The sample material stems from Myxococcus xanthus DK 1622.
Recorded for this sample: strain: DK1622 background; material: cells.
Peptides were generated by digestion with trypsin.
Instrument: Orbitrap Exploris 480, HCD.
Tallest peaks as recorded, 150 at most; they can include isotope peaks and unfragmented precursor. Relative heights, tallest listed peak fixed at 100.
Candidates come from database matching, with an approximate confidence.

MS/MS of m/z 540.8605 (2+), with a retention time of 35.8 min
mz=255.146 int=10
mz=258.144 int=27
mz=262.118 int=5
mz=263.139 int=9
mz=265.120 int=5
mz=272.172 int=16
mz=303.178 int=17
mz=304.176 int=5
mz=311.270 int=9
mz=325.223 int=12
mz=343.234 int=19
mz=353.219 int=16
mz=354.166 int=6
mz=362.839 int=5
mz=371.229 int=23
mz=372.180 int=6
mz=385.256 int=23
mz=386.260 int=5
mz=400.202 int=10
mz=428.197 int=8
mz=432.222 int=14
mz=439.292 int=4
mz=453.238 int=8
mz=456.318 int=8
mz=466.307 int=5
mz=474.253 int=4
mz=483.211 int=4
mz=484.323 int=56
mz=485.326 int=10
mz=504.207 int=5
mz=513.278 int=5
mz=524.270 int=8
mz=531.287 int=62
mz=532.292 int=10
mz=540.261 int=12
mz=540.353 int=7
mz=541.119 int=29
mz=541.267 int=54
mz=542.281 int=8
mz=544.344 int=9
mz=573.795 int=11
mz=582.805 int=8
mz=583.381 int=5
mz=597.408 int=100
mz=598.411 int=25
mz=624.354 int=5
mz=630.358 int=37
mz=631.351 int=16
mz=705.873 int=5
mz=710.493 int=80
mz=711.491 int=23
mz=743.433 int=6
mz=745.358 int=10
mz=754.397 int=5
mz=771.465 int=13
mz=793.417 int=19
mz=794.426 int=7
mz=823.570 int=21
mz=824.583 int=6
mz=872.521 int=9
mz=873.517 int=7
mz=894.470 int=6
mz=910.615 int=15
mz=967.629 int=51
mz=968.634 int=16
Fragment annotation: 272.172 y2 | 385.256 y3 | 484.323 y4 | 710.493 y6 | 823.570 y7 | 910.615 y8 | 967.629 y9 | 258.144 b3 | 371.229 b4 | 255.146 y2-17 | 353.219 b4-18 | 466.307 b5-18 | 343.234 a4 | 386.260 y3 13C | 485.326 y4 13C | 711.491 y6 13C | 968.634 y9 13C
Proposed peptide: IGSLLLVLPR, 99%
Formula: C51H93N13O12
Precursor mass error: -0.2 ppm
Intensity explained: 39%
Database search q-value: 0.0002
Source protein: Phosphoribosylformylglycinamidine synthase (purL, Q1D9V4)